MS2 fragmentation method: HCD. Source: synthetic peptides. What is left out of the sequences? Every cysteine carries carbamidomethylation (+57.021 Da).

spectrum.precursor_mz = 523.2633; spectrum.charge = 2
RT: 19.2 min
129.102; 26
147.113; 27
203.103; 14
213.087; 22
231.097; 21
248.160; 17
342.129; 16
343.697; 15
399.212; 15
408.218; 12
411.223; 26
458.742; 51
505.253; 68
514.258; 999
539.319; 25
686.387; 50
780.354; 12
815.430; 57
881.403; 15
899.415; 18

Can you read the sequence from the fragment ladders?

The precursor at m/z 523.2633, charge 2+, has a neutral mass of 1044.512 Da.

For the y series, read from the C-terminus and start from water plus a proton (19.018):
y1 147.113: +128.095 = K
y2 248.160: +101.047 = T
y3 411.223: +163.063 = Y
y4 539.319: +128.096 = K
y5 686.387: +147.068 = F
y6 815.430: +129.043 = E
Remaining mass between the last y ion and MH+: 230.09 = a gap that could be E + T, or M + V

Take a proton (1.007) as the start and read the b series from the N-terminus:
b2 231.097: +230.090 = a gap that could be E + T, or M + V
b(n) 899.415: +668.318 = a stretch of undetermined residues
(MH+ - H2O) less the final b ion: 128.09 = K

Sequence with mass gaps: [230.090]EFKYTK.

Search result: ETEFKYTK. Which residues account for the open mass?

Gap 230.090 -> ET (230.090)
Peptide mass: 1044.513 Da (calculated).

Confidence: confident, 99%
Annotation: 129.102 y1-H2O, 147.113 y1, 203.103 a2, 213.087 b2-H2O, 231.097 b2, 248.160 y2, 342.129 b3-H2O, 343.697 y5++, 399.212 y6-H2O++, 408.218 y6++, 411.223 y3, 458.742 y7++, 514.258 prec-H2O++, 539.319 y4, 686.387 y5, 780.354 b6-H2O, 815.430 y6, 881.403 b7-H2O, 899.415 b7